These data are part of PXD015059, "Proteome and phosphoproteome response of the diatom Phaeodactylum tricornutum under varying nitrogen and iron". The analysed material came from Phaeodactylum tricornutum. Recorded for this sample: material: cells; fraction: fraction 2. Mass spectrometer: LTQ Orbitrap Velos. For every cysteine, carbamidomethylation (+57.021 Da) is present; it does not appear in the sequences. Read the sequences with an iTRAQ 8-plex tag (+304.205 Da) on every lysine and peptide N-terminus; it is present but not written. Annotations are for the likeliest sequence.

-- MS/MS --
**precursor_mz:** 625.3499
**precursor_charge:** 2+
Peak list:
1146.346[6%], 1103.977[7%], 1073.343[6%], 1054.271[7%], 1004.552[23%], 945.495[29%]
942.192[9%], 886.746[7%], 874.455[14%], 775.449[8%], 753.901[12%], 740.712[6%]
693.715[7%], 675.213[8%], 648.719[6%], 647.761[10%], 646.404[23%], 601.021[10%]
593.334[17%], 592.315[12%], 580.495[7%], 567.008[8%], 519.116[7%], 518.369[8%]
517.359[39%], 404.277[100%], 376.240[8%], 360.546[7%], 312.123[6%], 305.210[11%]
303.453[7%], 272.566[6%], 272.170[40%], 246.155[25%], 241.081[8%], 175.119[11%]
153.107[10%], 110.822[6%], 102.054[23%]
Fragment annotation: -
Peptide matches: no reliable match
Measured neutral mass: 1248.685 Da